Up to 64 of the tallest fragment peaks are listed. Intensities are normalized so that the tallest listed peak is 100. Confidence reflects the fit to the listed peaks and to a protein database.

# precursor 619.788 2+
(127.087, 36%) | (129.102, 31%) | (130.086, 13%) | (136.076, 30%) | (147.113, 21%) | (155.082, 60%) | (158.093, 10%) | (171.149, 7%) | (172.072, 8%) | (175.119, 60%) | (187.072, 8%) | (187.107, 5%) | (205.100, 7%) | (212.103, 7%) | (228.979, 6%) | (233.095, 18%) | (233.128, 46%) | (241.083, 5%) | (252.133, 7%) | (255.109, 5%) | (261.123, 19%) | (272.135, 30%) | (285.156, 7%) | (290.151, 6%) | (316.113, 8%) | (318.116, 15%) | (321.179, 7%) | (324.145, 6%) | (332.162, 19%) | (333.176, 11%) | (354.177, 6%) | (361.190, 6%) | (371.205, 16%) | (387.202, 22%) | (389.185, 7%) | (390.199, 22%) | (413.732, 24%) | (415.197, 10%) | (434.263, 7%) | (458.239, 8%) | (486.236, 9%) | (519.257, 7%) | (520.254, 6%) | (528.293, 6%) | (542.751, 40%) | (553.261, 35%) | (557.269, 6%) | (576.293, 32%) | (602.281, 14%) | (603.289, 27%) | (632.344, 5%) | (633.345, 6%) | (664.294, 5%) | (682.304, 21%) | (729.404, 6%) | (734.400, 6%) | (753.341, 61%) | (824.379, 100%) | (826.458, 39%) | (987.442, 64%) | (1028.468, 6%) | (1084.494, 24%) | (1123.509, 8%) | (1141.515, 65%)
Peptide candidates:
- PGPYAAEYGGEK | near certain
Mods: none
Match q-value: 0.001
Specificity: one end was not made by the enzyme
Assignments:
- 147.113: y(1)
- 333.176: y(3)
- 390.199: y(4)
- 553.261: y(5)
- 682.304: y(6)
- 753.341: y(7)
- 824.379: y(8)
- 987.442: y(9)
- 1084.494: y(10)
- 542.751: y(10)^2
- 1141.515: y(11)
- 155.082: b(2)
- 252.133: b(3)
- 415.197: b(4)
- 486.236: b(5)
- 557.269: b(6)
- 129.102: y(1)-H2O
- 130.086: y(1)-NH3
- 664.294: y(6)-H2O
- 1123.509: y(11)-H2O
- 127.087: a(2)
- 387.202: a(4)
- 458.239: a(5)
- 187.072: int GE
- 233.128: int PY-CO
- 261.123: int PY
- 332.162: int PYA
- 389.185: int GPYA
- 136.076: imm Y

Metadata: Digestion enzyme: trypsin. Fragmentation: HCD; instrument: Orbitrap Exploris 480.